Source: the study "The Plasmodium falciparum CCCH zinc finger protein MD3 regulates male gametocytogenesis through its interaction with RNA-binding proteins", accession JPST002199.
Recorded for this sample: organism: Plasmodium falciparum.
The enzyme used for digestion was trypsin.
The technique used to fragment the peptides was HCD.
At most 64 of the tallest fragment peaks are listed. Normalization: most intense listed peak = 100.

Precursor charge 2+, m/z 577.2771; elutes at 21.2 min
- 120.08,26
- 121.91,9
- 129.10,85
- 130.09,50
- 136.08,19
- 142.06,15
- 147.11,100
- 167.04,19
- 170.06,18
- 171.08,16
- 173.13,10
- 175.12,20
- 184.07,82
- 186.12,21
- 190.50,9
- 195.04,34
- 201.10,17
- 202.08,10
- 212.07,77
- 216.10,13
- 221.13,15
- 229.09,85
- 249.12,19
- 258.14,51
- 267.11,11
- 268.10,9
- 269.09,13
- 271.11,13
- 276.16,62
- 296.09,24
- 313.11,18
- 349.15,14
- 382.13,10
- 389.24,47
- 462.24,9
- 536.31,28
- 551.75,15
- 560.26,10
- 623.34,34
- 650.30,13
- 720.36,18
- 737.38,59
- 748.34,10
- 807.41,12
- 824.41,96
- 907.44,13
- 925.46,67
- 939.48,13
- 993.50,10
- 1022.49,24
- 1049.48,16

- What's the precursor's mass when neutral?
  1152.540 Da = 2 × (m/z − 1.00728).

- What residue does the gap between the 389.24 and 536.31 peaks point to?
  That is a gap of 147.07, so it matches phenylalanine (F) (residue mass 147.07).

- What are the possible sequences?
  NNTSNSFLEK
Confidence: confident

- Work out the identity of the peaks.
  - F immonium, 120.08
- y1-H2O, 129.10
- y1-NH3, 130.09
- y1, 147.11
- int SN-H2O, 184.07
- a2, 201.10
- int SN, 202.08
- b2-NH3, 212.07
- int NT, 216.10
- b2, 229.09
- y2-H2O, 258.14
- y2, 276.16
- b3-NH3, 313.11
- int NSF, 349.15
- y3, 389.24
- y4, 536.31
- y5, 623.34
- y6-NH3, 720.36
- y6, 737.38
- y7, 824.41
- y8-H2O, 907.44
- y8, 925.46
- y9-NH3, 1022.49

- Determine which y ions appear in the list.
  y1, y2, y3, y4, y5, y6, y7 and y8.